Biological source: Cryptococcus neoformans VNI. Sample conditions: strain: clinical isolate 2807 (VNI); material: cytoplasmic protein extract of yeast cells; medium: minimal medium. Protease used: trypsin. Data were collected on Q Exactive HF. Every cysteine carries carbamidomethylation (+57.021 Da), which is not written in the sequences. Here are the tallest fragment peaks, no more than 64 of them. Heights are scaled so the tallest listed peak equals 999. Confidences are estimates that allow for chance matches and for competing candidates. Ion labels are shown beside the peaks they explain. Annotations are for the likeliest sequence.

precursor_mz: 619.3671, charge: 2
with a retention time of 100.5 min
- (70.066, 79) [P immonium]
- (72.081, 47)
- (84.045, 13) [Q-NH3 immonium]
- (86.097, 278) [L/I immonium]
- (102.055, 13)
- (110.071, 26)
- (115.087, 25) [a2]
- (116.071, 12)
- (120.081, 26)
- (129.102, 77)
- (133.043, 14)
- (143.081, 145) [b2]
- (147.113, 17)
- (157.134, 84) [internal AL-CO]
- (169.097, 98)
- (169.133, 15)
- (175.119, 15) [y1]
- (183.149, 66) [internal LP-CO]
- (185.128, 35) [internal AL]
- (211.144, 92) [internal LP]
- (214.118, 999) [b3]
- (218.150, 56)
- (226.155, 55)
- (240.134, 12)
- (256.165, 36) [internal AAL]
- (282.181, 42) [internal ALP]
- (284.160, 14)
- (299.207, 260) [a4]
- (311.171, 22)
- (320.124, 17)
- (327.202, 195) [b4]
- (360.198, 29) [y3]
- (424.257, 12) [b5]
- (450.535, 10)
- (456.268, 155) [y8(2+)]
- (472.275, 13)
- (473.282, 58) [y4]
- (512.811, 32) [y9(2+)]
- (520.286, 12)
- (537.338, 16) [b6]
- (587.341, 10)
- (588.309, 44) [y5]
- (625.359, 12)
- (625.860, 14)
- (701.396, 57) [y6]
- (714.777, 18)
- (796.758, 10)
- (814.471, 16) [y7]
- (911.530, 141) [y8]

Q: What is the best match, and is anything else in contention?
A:
  AAALPILDLGQR [very high, 99%]

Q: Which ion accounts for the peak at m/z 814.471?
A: Peak m/z 814.471 -> y7: the last 7 residues (ILDLGQR), charge 1+.